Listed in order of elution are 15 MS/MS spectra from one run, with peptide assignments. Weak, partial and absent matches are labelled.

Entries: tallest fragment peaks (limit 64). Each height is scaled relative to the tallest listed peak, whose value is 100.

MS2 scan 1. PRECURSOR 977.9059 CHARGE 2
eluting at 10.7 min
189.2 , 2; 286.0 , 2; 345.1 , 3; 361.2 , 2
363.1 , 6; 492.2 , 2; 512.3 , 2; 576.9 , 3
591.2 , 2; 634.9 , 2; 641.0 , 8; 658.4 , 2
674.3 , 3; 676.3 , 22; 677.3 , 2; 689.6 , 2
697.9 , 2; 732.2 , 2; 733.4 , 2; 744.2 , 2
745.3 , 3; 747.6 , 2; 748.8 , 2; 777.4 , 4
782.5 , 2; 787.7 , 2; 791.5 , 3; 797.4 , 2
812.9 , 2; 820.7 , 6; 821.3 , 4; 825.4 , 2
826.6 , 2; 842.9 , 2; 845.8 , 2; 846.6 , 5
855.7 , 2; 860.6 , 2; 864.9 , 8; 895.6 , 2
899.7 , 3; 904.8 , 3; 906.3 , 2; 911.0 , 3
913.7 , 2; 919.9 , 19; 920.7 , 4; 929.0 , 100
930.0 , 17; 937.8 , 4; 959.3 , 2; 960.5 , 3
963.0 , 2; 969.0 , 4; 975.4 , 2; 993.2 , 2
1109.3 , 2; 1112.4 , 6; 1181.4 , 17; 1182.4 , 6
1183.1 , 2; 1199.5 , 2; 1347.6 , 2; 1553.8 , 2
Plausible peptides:
* SESGTDLREHS(ph)PSESEK [fairly high]
Mass error: +1.0 ppm; Residues whose order the peaks leave open: S1-G4, T5-E9, P12-S13, S15-E16
Ion assignments: b3-H2O = 286.0 | y3-H2O = 345.1 | b4 = 361.2 | y3 = 363.1 | y4 = 492.2 | y11-H3PO4^2 = 641.0 | y6 = 676.3 | y6 M+1 = 677.3 | y7-H3PO4 = 745.3 | y14-H3PO4^2 = 777.4 | b15-H3PO4^2 = 791.5 | b16-H3PO4^2 = 855.7 | b16^2 = 904.8 | p-H3PO4^2 = 929.0 | p-H2O^2 = 969.0 | b9 = 975.4 | b10 = 1112.4 | b11-H3PO4 = 1181.4 | b11-H3PO4 M+1 = 1182.4 | y14-H3PO4 = 1553.8

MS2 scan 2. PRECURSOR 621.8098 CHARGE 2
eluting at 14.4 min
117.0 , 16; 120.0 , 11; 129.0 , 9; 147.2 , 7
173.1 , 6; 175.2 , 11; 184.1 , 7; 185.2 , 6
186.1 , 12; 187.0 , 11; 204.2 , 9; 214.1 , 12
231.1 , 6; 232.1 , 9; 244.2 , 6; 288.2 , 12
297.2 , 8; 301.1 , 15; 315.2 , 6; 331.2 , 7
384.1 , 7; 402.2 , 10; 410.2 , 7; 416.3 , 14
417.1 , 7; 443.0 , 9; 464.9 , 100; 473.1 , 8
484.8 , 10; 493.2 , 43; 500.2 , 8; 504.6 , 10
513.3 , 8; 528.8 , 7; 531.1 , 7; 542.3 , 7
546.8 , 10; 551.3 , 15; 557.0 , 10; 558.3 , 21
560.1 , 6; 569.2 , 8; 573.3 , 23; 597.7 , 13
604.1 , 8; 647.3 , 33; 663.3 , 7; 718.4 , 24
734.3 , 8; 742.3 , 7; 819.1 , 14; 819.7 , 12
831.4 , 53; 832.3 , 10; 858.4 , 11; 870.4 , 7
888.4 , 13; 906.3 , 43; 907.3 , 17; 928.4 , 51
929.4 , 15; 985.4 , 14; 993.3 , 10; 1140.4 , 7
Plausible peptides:
* LSNPPATC(cam)TPGK [high]
Mass error: -1.9 ppm; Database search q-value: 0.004; Residues whose order the peaks leave open: L1-N3, A6-C8
Ion assignments: y1-H2O = 129.0 | y1 = 147.2 | a2 = 173.1 | b2-NH3 = 184.1 | y2-H2O = 186.1 | y2 = 204.2 | b3-H2O = 297.2 | y3 = 301.1 | b3 = 315.2 | y4 = 402.2 | y8^2 = 416.3 | y9^2 = 464.9 | y7 = 734.3 | y8 = 831.4 | y8 M+1 = 832.3 | y9 = 928.4 | y9 M+1 = 929.4

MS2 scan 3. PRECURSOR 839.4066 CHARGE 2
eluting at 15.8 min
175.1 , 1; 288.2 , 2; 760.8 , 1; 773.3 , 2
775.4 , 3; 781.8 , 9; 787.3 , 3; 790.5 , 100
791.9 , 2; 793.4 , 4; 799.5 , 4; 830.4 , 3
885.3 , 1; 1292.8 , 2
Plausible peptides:
* RGILHTDS(ph)QSQSLR [very low]
* RGILHTDSQS(ph)QSLR [very low]
* RGILHTDSQSQS(ph)LR [very low]
The site of the modification is ambiguous.
Ion assignments, taking the likeliest candidate: y1 = 175.1 | y2 = 288.2 | b7-H2O = 775.4 | y7-H3PO4 = 787.3 | p-H3PO4^2 = 790.5 | b7 = 793.4 | p-H2O^2 = 830.4 | b12-H3PO4 = 1292.8

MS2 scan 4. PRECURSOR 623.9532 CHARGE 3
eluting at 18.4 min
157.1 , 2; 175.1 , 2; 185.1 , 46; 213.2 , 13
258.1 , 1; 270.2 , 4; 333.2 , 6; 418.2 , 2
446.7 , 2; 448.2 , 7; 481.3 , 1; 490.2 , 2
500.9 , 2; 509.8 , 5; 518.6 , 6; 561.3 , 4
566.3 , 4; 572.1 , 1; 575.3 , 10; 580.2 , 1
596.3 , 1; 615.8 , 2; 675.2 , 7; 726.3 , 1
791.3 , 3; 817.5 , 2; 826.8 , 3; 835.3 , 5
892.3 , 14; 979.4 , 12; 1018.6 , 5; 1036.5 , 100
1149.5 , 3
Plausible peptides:
* ESETAASEETLFNASQR [medium]
Ion assignments: y1-H2O = 157.1 | y1 = 175.1 | y7^2 = 418.2 | a6 = 561.3 | y5 = 575.3 | y7 = 835.3

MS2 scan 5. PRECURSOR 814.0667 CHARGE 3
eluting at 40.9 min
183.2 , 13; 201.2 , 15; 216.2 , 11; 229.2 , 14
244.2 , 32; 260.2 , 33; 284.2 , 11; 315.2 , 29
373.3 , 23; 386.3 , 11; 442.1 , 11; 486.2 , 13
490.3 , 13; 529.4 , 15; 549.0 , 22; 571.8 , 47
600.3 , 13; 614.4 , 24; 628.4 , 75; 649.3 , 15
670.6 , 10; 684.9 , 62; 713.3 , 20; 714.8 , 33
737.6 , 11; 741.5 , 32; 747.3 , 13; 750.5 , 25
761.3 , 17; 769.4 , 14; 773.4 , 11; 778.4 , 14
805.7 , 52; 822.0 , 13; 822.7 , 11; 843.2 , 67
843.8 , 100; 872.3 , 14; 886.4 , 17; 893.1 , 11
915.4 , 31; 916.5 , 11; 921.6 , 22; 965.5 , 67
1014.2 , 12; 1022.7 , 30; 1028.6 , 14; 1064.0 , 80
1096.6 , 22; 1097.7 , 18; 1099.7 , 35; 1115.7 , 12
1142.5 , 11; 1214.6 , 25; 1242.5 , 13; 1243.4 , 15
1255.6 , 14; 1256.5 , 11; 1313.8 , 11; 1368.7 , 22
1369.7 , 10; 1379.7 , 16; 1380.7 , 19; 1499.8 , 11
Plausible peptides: no reliable match

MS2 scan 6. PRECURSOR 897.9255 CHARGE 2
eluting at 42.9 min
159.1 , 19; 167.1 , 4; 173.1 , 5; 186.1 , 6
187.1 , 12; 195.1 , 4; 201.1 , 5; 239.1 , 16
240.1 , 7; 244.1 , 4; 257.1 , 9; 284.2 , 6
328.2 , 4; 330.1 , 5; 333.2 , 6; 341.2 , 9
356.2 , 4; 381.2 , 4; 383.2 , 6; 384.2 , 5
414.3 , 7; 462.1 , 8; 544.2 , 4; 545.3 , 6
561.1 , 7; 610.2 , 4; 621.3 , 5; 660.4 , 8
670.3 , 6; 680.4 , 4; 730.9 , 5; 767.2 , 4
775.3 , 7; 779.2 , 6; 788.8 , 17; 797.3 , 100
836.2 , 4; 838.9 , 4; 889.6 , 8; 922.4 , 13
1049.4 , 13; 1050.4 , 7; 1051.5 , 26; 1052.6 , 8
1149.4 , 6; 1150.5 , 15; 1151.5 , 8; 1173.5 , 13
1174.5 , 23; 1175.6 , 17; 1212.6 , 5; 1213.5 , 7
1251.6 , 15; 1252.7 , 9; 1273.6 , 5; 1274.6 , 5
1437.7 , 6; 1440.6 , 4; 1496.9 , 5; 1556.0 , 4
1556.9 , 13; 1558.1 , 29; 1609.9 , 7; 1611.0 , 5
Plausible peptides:
* GQAVTLM(ox)MDATN(deam)MPAVK [low]
* GQAVTLMM(ox)DATN(deam)MPAVK [very low]
The site of the modification is ambiguous.
Ion assignments, taking the likeliest candidate: b2 = 186.1 | b3-H2O = 239.1 | b3 = 257.1 | a4 = 328.2 | b4 = 356.2 | y4 = 414.3 | y5 = 545.3 | y6 = 660.4 | y15 = 1609.9 | y15 M+1 = 1611.0

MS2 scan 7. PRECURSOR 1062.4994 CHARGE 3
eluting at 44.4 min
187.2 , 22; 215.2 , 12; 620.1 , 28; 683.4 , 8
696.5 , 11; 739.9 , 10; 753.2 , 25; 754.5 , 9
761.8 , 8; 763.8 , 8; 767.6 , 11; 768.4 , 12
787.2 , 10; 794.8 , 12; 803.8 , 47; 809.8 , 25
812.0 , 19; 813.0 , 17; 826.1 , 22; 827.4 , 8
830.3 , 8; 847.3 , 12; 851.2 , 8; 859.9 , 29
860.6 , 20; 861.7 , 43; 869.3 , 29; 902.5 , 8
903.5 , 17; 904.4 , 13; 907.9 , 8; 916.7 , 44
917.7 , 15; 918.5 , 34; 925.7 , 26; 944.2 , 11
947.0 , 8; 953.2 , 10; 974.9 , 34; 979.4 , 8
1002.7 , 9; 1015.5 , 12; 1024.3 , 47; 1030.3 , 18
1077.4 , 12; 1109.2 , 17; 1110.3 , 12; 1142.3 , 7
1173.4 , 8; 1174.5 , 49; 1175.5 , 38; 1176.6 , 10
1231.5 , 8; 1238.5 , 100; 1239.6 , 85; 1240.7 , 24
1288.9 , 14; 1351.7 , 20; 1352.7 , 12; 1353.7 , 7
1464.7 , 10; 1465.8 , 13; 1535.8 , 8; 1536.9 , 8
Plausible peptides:
* TLTS(ph)QDDKPLNYGHALLPGEGAAM(ox)AEYVK [low]
* TLT(ph)SQDDKPLNYGHALLPGEGAAM(ox)AEYVK [very low]
The site of the modification is ambiguous.
Ion assignments, taking the likeliest candidate: a2 = 187.2 | b2 = 215.2 | y12^2 = 620.1 | y21^3 = 739.9 | b21^3 = 763.8 | y15^2 = 768.4 | b22^3 = 787.2 | b14^2 = 826.1 | y7 = 827.4 | b24^3 = 859.9 | b15^2 = 861.7 | b16-H3PO4^2 = 869.3 | b17-H3PO4^2 = 925.7 | y18^2 = 947.0 | b17^2 = 974.9 | b19-H3PO4^2 = 1002.7 | p-H3PO4^3 = 1030.3 | y21^2 = 1109.2 | y22^2 = 1173.4 | y12 = 1238.5 | y12 M+1 = 1239.6 | y13 = 1351.7 | y13 M+1 = 1352.7 | y14 = 1464.7 | y15 = 1535.8 | y15 M+1 = 1536.9

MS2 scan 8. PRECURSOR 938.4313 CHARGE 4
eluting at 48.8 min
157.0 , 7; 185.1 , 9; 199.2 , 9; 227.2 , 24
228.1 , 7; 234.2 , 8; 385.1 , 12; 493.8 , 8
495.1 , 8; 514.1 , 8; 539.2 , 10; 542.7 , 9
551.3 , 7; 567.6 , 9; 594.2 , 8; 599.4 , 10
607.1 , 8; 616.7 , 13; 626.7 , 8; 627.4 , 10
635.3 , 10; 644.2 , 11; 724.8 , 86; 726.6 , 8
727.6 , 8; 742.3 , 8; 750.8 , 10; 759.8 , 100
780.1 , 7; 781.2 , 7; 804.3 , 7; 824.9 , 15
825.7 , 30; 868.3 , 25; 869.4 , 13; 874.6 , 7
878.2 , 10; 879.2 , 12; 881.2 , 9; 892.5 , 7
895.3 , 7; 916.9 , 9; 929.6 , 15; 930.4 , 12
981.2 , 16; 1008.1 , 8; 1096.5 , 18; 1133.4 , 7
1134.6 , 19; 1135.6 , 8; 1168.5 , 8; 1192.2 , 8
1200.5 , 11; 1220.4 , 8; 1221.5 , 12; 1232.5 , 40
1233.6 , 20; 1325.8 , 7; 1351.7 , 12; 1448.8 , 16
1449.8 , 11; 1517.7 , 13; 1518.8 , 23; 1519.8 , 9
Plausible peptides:
* EYLHSSHC(cam)SPAVNSTGEHTEFSGDLDDGLFLISK at M+1 [medium]
* EYLHSSHC(cam)SPAVN(deam)STGEHTEFSGDLDDGLFLISK [very low]
The 1 Da shift has two readings: isotope or deamidation.
Ion assignments, taking the likeliest candidate: y2 = 234.2 | b9^2 = 551.3 | b11^2 = 635.3 | b20^3 or b13^2 = 742.3 | y8-H2O = 874.6 | y16^2 = 879.2 | y8 = 892.5 | y21^2 = 1134.6 | b22-H2O^2 = 1220.4 | y23-H2O^2 or y23-NH3^2 = 1232.5 | y27^2 = 1448.8

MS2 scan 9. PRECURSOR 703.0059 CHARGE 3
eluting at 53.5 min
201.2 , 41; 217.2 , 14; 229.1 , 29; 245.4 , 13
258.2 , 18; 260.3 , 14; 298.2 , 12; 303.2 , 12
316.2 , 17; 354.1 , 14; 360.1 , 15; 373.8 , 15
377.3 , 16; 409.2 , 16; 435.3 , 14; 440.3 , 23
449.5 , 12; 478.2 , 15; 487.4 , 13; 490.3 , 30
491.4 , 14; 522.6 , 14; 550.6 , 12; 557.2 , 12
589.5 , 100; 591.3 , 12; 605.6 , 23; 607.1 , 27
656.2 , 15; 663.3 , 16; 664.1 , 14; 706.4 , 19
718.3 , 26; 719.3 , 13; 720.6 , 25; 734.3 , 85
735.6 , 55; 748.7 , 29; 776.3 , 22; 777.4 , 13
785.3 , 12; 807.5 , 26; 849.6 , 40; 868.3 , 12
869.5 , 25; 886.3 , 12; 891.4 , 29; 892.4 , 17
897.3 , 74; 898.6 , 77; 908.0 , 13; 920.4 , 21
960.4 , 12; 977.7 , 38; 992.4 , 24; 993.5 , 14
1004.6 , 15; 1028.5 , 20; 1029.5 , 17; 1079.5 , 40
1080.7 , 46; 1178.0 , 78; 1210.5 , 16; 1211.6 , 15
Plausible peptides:
* (cam)-YRIPFYMSTDC(cam)ENLLK [medium]
Ion assignments: y2 = 260.3 | b2-NH3 = 360.1 | b6^2 = 449.5 | b3 = 490.3 | a5 = 706.4 | b5 = 734.3 | y6 = 776.3 | y6 M+1 = 777.4 | b13^2 = 868.3 | y7 = 891.4 | y7 M+1 = 892.4 | b6 = 897.3 | y8 = 992.4 | y8 M+1 = 993.5 | b7 = 1028.5 | y9 = 1079.5 | y10 = 1210.5

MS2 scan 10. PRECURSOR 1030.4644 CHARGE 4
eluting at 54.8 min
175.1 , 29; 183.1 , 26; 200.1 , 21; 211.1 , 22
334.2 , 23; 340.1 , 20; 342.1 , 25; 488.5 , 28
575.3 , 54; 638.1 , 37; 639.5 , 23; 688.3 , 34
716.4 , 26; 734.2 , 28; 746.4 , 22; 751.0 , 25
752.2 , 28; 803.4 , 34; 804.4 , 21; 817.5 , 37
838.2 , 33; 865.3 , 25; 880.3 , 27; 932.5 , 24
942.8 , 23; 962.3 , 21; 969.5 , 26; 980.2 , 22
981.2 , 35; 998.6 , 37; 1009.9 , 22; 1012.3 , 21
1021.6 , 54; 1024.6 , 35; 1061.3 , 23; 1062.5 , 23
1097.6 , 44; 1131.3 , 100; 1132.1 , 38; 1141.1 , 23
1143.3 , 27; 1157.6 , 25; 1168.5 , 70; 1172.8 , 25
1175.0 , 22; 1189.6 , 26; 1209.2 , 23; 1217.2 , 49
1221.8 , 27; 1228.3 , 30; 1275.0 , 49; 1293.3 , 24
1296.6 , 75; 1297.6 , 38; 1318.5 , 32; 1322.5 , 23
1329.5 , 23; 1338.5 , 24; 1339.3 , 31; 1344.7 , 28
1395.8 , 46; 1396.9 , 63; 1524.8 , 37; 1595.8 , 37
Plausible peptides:
* LTPLPEDNSM(ox)NVDQDGDPSDRMEVQEQEEDISSLIR at M+1 [low]
* LTPLPEDNSM(ox)N(deam)VDQDGDPSDRMEVQEQEEDISSLIR [very low]
* LTPLPEDN(deam)SM(ox)NVDQDGDPSDRMEVQEQEEDISSLIR [very low]
* LTPLPEDNSM(ox)NVDQ(deam)DGDPSDRMEVQEQEEDISSLIR [very low]
Ion assignments, taking the likeliest candidate: y1 = 175.1 | y5 = 575.3 | y6 = 688.3 | y7 = 803.4 | y7 M+1 = 804.4 | b8 = 880.3 | y8 = 932.5 | b19-H2O^2 = 1012.3 | b19^2 = 1021.6 | y9 = 1061.3 | y19^2 = 1131.3 | y10 = 1189.6 | y21^2 = 1217.2 | y22^2 = 1275.0 | y11 = 1318.5 | y23-H2O^2 or y35-H2O^3 = 1329.5 | y23^2 = 1338.5 | y24^2 = 1395.8

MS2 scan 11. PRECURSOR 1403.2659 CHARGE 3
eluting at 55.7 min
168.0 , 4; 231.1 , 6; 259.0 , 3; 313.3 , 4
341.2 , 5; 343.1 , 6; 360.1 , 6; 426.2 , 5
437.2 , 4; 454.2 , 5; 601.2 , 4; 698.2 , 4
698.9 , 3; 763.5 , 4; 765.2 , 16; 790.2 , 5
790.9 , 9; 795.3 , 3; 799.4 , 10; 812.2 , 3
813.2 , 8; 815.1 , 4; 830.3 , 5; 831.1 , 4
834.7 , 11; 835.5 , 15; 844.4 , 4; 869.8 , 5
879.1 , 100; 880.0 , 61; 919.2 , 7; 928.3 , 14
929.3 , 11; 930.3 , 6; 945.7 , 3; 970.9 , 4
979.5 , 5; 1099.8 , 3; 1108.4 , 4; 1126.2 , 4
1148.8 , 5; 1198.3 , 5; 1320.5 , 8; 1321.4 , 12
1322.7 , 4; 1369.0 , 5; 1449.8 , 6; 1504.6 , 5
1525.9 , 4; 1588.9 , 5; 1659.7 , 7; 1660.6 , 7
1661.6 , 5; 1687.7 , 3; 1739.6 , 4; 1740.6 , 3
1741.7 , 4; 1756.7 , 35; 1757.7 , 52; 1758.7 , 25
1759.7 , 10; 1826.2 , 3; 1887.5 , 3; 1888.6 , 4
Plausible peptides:
* LGLGIDEDDPTADDTSAAVTEEMPPLEGDDDTSRM(cam)EEVD [very low]
* LGLGIDEDDPTADDTSAAVTEEM(cam)PPLEGDDDTSRMEEVD [very low]
* LGLGIDEDDPTADDTSAAVTEEMPPLEGDDDTSRMEEVD(cam) [very low]
The site of the modification is ambiguous.
Ion assignments, taking the likeliest candidate: b4 = 341.2 | a5 = 426.2 | b5 = 454.2 | b7 = 698.2 | b15^2 = 765.2 | b8-H2O = 795.3 | b16-H2O^2 = 799.4 | b8 = 813.2 | y6 = 835.5 | b9 = 928.3 | b20^2 = 979.5 | b18-H2O = 1739.6 | b18-H2O M+1 = 1740.6 | b34-NH3^2 or b34-H2O^2 = 1756.7 | b18 = 1757.7 | b18 M+1 = 1758.7

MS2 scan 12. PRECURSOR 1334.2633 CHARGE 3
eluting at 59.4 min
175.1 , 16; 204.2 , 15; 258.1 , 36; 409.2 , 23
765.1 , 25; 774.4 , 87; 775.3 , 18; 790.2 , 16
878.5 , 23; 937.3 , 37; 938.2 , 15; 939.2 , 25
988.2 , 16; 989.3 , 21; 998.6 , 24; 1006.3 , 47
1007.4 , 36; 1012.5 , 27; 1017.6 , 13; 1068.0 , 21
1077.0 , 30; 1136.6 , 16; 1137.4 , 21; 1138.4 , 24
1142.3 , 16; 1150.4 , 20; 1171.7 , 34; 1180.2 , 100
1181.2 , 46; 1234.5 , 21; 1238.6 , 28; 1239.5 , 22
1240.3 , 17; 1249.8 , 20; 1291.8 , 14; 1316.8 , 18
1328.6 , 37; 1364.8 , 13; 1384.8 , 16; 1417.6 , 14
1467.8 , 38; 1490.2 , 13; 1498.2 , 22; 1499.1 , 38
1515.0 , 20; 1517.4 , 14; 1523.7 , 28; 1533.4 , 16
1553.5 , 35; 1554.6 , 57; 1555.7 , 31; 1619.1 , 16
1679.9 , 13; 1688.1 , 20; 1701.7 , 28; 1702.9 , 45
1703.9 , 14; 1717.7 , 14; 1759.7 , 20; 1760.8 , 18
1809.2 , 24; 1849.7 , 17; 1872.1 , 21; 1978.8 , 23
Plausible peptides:
* EQLQEHLQPMPEHDYFEFFSNDTSLYPHMYAR at M+1 [fairly high]
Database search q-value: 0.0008; Residues whose order the peaks leave open: E1-Q2, L3-H6, P9-M10, P11-F18, N21-D22, S24-L25, P27-M29, Y30-A31
Ion assignments: y1 = 175.1 | b2 = 258.1 | y3 = 409.2 | b6 = 765.1 | y6 = 774.4 | y6 M+1 = 775.3 | b7 = 878.5 | y7 = 937.3 | y7 M+1 = 938.2 | y16^2 or b8-NH3 = 989.3 | b8 = 1006.3 | b8 M+1 = 1007.4 | y9 = 1137.4 | b18^2 = 1150.4 | b10 = 1234.5 | y10 = 1238.6 | y10 M+1 = 1239.5 | y12 = 1467.8 | y13 = 1554.6 | y13 M+1 = 1555.7 | y14 = 1701.7 | y30^2 = 1872.1

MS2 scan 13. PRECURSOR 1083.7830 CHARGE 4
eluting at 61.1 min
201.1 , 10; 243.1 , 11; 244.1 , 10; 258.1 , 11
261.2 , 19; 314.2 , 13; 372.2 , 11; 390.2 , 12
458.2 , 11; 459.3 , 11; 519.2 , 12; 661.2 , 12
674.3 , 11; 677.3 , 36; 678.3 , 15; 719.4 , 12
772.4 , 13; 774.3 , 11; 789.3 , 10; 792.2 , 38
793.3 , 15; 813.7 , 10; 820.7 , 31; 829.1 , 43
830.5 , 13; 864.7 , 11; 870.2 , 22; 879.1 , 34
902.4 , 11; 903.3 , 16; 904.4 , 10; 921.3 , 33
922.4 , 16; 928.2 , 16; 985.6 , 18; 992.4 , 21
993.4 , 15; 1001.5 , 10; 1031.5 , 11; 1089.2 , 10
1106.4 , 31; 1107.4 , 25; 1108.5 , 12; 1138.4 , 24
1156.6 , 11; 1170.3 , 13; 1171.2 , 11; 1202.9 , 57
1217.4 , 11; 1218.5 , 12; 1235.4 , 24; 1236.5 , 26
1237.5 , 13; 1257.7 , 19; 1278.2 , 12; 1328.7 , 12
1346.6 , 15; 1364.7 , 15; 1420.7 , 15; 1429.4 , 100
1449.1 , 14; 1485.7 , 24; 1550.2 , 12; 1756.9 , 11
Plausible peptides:
* ISMVNNIIHNNEGYGVVLVKPTIFSDLQENAEDGTEENK at M+1 [very low]
* ISMVNNIIHN(deam)NEGYGVVLVKPTIFSDLQENAEDGTEENK [very low]
* ISMVNNIIHNN(deam)EGYGVVLVKPTIFSDLQENAEDGTEENK [very low]
* ISMVN(deam)NIIHNNEGYGVVLVKPTIFSDLQENAEDGTEENK [very low]
Ion assignments, taking the likeliest candidate: b2 = 201.1 | y2-H2O = 243.1 | y2 = 261.2 | b3-H2O = 314.2 | y3-H2O = 372.2 | y3 = 390.2 | y4 = 519.2 | y6 = 677.3 | y6 M+1 = 678.3 | b7 = 772.4 | y7-H2O = 774.3 | y7 = 792.2 | y7 M+1 = 793.3 | b15^2 = 829.1 | y8-H2O = 903.3 | y8-H2O M+1 = 904.4 | y8 = 921.3 | y8 M+1 = 922.4 | b17^2 = 928.2 | y9 = 992.4 | y9 M+1 = 993.4 | b20-H2O^2 = 1089.2 | y10 = 1106.4 | y10 M+1 = 1107.4 | y11-H2O = 1217.4 | y11-NH3 = 1218.5 | y11 = 1235.4 | y12-NH3 = 1346.6

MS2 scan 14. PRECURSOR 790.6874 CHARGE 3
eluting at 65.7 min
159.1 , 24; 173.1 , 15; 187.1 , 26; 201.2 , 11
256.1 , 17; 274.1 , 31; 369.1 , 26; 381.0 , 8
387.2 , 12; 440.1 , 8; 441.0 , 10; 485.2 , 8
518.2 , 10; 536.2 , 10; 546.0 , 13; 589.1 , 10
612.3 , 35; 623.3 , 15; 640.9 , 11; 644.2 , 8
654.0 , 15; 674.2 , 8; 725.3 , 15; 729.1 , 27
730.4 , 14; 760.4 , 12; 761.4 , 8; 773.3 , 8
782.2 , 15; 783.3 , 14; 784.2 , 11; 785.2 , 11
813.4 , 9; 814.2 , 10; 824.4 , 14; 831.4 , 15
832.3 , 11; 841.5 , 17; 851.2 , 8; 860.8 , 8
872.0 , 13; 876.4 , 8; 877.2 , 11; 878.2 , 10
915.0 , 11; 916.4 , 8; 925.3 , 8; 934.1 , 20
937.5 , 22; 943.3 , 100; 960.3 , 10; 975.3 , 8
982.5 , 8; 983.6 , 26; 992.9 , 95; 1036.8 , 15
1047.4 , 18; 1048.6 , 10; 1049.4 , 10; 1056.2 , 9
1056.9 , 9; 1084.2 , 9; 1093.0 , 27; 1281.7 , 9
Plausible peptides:
* DASIVGFFDDSFSEAHSEFLK with a sodium ion in place of a proton (+21.982 Da); the site is not settled [fairly high]
Ion assignments: a2 = 159.1 | b2 = 187.1 | b3-H2O = 256.1 | b3 = 274.1 | b4-H2O = 369.1 | b4 = 387.2 | y4-H2O = 518.2 | y4 or b10-H2O^2 = 536.2 | y5 = 623.3 | y6 = 760.4 | y7-H2O = 813.4 | y7 = 831.4 | y16^2 = 943.3 | b18^2 = 982.5 | y17^2 = 992.9 | y9 = 1047.4 | y9 M+1 = 1048.6 | b19^2 = 1056.2 | y11 = 1281.7

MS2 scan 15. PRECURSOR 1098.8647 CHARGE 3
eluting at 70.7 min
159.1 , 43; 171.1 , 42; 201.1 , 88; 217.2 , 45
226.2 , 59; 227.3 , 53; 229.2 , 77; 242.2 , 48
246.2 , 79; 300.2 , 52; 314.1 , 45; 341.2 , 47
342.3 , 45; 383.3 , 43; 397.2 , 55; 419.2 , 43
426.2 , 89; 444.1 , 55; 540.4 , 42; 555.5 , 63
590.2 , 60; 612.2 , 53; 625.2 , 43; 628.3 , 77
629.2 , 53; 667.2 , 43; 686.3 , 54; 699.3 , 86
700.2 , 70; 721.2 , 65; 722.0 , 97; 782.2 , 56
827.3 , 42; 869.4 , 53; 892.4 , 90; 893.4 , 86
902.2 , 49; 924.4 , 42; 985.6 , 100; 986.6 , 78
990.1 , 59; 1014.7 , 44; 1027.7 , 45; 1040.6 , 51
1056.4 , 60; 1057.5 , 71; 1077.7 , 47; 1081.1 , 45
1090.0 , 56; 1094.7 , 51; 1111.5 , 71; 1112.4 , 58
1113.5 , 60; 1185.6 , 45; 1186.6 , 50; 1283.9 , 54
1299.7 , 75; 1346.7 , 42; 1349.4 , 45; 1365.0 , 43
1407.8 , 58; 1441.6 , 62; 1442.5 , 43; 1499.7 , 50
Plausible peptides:
* DPGGDGIDWGDDAVALQITVLEAGTQ(deam)APEGVAR [low]
* DPGGDGIDWGDDAVALQITVLEAGTQAPEGVAR at M+1 [very low]
* DPGGDGIDWGDDAVALQ(deam)ITVLEAGTQAPEGVAR [very low]
Ion assignments, taking the likeliest candidate: immonium W = 159.1 | a3 = 242.2 | y2 = 246.2 | b7 = 612.2 | y6 = 628.3 | y7 = 699.3 | y11 = 1057.5 | y12 = 1186.6 | y13 = 1299.7 | b15 = 1441.6 | b15 M+1 = 1442.5 | y15 = 1499.7

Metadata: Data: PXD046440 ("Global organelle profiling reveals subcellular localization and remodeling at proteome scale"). The study's record names Homo sapiens and Human coronavirus OC43. The sample: strain: HEK293; material: cells. Protein digestion was performed with trypsin. Mass spectrometer Orbitrap Fusion Lumos, fragmentation HCD. Fragment masses are of low resolution, good to about 0.5 m/z.